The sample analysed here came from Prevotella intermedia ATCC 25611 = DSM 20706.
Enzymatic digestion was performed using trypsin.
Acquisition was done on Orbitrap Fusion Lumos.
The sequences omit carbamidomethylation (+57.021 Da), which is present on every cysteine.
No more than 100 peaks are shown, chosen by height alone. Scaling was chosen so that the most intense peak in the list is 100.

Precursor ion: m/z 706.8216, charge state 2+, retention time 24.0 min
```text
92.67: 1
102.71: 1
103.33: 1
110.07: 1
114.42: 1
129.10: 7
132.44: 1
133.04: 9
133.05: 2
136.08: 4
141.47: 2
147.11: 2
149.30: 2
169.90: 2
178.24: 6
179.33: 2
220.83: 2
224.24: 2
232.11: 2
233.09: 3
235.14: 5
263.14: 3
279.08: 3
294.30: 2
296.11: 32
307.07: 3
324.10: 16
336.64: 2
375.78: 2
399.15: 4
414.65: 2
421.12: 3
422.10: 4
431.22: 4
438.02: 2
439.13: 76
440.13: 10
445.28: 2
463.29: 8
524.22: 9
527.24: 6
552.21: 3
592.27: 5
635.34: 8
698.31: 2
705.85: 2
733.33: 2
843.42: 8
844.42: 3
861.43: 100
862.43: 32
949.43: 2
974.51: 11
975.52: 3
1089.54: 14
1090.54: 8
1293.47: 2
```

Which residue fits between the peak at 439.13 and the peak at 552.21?
Delta = 113.08; match: leucine or isoleucine (L/I) (residue mass 113.08).

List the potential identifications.
CYDIPEGDKTSK
Estimated probability: 99%

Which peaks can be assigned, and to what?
[(129.10, "y1-H2O+"), (133.04, "a1+"), (136.08, "imm Y"), (147.11, "y1+"), (296.11, "a2+"), (324.10, "b2+"), (399.15, "int(PEGD)"), (421.12, "b3-H2O+"), (431.22, "y8++"), (439.13, "b3+"), (440.13, "b3+ isotope"), (445.28, "y4-H2O+"), (463.29, "y4+"), (524.22, "a4+"), (527.24, "int(PEGDK)"), (552.21, "b4+"), (635.34, "y6+"), (698.31, "precursor-NH3++"), (843.42, "y8-H2O+"), (844.42, "y8-H2O+ isotope"), (861.43, "y8+"), (862.43, "y8+ isotope"), (974.51, "y9+"), (975.52, "y9+ isotope"), (1089.54, "y10+"), (1090.54, "y10+ isotope")]

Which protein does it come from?
DNA gyrase subunit A (gyrA, A0A2D3LLD3), residues 572 to 583 (not unique: other genes encoding it, 1).

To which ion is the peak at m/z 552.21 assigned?
m/z 552.21 = b4+; the first 4 residues (CYDI), charge 1+.

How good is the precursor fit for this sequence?
m/z calculated: 706.8217. Resulting error: -0.2 ppm.